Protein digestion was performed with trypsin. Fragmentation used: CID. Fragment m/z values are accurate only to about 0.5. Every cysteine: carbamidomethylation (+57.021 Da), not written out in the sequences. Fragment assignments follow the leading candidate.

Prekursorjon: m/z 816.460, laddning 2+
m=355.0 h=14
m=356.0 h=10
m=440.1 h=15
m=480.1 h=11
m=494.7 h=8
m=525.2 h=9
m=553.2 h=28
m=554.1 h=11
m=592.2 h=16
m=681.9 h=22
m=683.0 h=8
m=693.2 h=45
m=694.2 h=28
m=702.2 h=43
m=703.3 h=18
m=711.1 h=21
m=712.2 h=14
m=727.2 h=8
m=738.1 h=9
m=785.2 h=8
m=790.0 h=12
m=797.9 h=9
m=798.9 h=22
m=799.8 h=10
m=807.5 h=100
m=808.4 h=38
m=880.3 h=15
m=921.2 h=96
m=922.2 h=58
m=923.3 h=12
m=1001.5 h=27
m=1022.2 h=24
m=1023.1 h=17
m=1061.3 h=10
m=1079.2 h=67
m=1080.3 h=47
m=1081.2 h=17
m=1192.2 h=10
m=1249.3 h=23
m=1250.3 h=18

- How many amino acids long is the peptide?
  17 residues in total.

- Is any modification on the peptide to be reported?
  No.

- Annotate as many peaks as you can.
  355.0  a4
440.1  b5
480.1  y4
525.2  a6
553.2  b6
554.1  b6 iso1
592.2  b7-H2O
681.9  y14++
693.2  b8-H2O
711.1  b8
738.1  y15++
807.5  precursor-H2O++
921.2  y9
922.2  y9 iso1
1022.2  y10
1023.1  y10 iso1
1061.3  y11-H2O
1079.2  y11
1080.3  y11 iso1
1192.2  y12
1249.3  y13
1250.3  y13 iso1

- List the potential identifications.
  VGLIGLGTPSASVAAYR
Reliability: 0.99